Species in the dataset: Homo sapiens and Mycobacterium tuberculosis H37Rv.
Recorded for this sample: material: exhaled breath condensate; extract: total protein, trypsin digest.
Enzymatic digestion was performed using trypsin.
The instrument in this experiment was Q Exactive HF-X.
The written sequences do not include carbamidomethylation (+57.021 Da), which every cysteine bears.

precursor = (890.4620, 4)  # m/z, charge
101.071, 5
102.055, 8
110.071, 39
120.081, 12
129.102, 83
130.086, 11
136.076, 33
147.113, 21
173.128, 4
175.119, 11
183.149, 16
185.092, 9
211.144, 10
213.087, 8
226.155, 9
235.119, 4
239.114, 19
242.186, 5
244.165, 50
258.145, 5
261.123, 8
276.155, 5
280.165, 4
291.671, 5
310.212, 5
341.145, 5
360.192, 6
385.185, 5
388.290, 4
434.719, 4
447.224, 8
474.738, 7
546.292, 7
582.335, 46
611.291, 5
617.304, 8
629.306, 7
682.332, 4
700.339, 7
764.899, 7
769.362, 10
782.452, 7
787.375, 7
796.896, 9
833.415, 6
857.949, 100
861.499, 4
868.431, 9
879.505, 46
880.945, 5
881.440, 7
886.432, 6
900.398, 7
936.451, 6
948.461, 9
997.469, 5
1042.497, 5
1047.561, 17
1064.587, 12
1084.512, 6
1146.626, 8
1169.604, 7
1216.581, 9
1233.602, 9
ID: HTFSGVASVESSSGEAFHVGKTPIVGQ[Ammonia-loss]PSIPGGPVR
Estimated confidence: less likely, 30%
Competing matches: other (more likely than not, 70%)
Precursor neutral mass: 3557.819 Da
Ions assigned:
ion	m/z
imm. E	102.06
imm. H	110.07
imm. F	120.08
y1	175.12
b2	239.11
int(VAS)	258.15
y6^2+	291.67
int(PIV)	310.21
b8-18^2+	385.19
b9-18^2+	434.72
y6	582.34
b6-18	611.29
b6	629.31
b7-18	682.33
b7	700.34
b8-18	769.36
y8	782.45
b8	787.38
y9-18	861.50
b9-18	868.43
y9	879.51
b9	886.43
b18-18^2+	900.40
b10-18	997.47
b21-18^2+	1042.50
y11	1047.56
b11-18	1084.51
y12	1146.63